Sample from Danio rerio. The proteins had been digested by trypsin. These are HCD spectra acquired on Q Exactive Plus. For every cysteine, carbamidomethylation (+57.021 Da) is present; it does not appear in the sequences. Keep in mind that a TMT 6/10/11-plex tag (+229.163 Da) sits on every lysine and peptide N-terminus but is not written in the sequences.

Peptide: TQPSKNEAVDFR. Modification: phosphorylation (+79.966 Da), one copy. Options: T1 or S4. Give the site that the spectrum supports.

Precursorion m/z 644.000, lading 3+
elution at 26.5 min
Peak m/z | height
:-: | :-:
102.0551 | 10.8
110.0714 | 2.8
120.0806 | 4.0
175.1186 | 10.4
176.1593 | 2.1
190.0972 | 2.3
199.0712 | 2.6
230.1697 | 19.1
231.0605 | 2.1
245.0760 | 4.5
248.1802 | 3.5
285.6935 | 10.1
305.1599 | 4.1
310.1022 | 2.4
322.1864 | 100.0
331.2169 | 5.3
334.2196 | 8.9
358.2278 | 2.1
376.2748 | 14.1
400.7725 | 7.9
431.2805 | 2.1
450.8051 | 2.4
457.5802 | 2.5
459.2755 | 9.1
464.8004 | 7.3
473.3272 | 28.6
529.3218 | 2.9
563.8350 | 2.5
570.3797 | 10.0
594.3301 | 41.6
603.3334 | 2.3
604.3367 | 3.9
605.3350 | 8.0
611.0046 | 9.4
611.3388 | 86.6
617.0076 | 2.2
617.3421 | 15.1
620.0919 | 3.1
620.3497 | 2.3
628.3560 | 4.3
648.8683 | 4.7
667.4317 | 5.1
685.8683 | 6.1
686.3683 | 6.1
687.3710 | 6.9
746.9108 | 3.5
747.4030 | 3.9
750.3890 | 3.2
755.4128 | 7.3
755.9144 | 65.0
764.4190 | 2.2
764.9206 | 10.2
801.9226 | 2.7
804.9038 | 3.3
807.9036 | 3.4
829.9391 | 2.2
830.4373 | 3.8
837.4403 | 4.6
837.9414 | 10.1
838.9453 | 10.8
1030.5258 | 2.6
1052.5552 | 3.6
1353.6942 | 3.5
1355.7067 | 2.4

Position of the modification: S4. Written out: TQPS(ph)KNEAVDFR. When tested against b1 at 331.2169 and b2 at 459.2755, the placement at S4 holds and the placement at T1 does not.

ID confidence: firm
Annotated peaks:
y1 175.1186
y2 322.1864
y8^2+ 604.3367
b1 331.2169
b2 459.2755
b10^2+ 804.9038
y2-17 305.1599
y10-98^2+ 687.3710
b8-98^2+ 648.8683
b10-98^2+ 755.9144
a2 431.2805
prec-98^3+ 611.3388
Imm-E 102.0551
Imm-F 120.0806
tag ion 230.1697